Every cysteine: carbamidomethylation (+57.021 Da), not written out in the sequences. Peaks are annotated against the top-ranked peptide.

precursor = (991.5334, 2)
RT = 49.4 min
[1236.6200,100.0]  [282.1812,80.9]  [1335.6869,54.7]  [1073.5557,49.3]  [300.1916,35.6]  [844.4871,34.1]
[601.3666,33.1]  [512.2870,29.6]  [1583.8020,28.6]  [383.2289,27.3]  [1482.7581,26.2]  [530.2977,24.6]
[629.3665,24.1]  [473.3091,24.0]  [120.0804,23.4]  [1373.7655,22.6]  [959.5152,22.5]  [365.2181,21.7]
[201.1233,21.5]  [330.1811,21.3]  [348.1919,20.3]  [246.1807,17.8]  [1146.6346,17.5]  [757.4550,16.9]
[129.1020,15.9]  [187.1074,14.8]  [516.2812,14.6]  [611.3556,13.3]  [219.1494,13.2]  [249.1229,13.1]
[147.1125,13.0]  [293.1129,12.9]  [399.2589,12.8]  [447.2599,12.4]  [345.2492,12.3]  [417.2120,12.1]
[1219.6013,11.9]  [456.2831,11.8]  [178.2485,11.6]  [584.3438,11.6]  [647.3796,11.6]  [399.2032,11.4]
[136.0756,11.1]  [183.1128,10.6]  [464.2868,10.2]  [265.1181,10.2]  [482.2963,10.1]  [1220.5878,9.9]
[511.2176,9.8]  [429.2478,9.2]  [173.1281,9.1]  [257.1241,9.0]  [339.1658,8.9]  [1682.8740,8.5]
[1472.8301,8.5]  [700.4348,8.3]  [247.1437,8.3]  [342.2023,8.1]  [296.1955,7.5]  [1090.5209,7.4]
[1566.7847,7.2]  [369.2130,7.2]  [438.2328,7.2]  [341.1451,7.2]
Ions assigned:
147.1125  y1
246.1807  y2
345.2492  y3
473.3091  y4
601.3666  y5
700.4348  y6
757.4550  y7
844.4871  y8
959.5152  y9
1073.5557  y10
1236.6200  y11
1335.6869  y12
1482.7581  y13
1583.8020  y14
1682.8740  y15
187.1074  b2
300.1916  b3
399.2589  b4
647.3796  b6
129.1020  y1-H2O
456.2831  y4-NH3
584.3438  y5-NH3
1219.6013  y11-NH3
1566.7847  y14-NH3
282.1812  b3-H2O
482.2963  b5-H2O
629.3665  b6-H2O
173.1281  internal SI-CO
183.1128  internal SI-H2O
201.1233  internal SI
219.1494  internal FV-CO
247.1437  internal FV
249.1229  internal TF
257.1241  internal QQ
330.1811  internal VTF-H2O
348.1919  internal VTF
447.2599  internal VTFV
120.0804  imm. F
136.0756  imm. Y
Rank 1: VSIVTFVYNDSGVQQVVK - 99%
Modified residues: none
Theoretical neutral mass: 1981.0520 Da
Mass error: +0.1 ppm
Bond coverage: 16 of 17
Precursor neutral mass: 1981.052 Da
Order not shown by the fragments: V1-S2

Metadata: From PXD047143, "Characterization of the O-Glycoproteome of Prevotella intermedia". Sampled organism(s): Prevotella intermedia ATCC 25611 = DSM 20706. Experimental condition: strain: ATCC 25611. Enzyme used for proteolysis: trypsin. The spectra were recorded on Orbitrap Fusion Lumos.